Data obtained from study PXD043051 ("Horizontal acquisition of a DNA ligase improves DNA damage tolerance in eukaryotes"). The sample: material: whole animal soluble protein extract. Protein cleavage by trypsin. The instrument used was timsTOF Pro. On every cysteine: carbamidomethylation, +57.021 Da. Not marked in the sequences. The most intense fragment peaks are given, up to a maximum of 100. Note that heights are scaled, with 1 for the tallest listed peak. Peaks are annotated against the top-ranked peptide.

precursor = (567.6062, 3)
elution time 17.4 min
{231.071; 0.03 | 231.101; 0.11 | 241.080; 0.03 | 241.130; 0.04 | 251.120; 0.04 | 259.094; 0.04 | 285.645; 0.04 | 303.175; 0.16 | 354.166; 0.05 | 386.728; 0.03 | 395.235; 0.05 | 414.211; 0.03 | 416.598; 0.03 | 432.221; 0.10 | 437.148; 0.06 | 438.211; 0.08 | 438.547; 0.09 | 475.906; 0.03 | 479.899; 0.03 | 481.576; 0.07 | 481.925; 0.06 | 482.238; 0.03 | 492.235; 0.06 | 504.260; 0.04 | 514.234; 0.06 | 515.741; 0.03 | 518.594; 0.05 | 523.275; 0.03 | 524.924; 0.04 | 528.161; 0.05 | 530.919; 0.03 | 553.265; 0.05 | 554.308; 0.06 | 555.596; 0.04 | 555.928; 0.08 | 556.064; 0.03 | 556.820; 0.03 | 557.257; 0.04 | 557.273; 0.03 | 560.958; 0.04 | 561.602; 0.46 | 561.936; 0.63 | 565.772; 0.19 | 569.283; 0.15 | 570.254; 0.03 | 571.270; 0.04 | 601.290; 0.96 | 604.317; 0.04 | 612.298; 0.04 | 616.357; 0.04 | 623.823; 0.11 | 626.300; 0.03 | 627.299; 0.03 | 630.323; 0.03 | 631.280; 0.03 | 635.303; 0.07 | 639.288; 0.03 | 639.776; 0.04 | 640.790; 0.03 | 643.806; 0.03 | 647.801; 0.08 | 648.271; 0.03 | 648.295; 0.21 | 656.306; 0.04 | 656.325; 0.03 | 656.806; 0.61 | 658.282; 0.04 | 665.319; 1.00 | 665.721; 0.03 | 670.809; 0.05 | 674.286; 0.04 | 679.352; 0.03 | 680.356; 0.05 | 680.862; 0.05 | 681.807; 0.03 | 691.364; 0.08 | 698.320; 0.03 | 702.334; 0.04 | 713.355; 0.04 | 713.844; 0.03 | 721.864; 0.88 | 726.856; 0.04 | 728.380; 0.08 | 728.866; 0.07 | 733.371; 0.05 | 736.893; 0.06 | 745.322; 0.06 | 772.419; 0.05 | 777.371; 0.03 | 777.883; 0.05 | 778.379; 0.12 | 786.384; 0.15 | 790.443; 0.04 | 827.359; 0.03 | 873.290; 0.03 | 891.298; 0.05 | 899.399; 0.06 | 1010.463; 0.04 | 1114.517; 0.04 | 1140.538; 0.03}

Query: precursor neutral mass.
In daltons, 1699.797, from (m/z − 1.00728) × 3.

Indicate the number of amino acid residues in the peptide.
Residues: 13.

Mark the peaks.
m/z 231.101: a(2)
m/z 241.080: b(2)-18
m/z 259.094: b(2)
m/z 303.175: y(2)
m/z 354.166: b(3)-18
m/z 414.211: y(3)-18
m/z 432.221: y(3)
m/z 481.576: y(11)^3+
m/z 492.235: y(7)^2+
m/z 504.260: internal AFRE
m/z 553.265: b(5)-18
m/z 557.257: y(8)-17^2+
m/z 561.602: p-18^3+
m/z 561.936: p-17^3+
m/z 565.772: y(8)^2+
m/z 569.283: y(4)
m/z 571.270: b(5)
m/z 601.290: y(9)^2+
m/z 626.300: b(10)-18^2+
m/z 635.303: b(10)^2+
m/z 656.306: y(10)-18^2+
m/z 656.806: y(10)-17^2+
m/z 665.319: y(10)^2+
m/z 698.320: y(5)
m/z 713.355: y(11)-17^2+
m/z 721.864: y(11)^2+
m/z 777.371: y(12)-18^2+
m/z 777.883: y(12)-17^2+
m/z 786.384: y(12)^2+
m/z 827.359: y(6)
m/z 1114.517: b(9)-18

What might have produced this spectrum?
EEIQAFREEHEQR, probability 0.99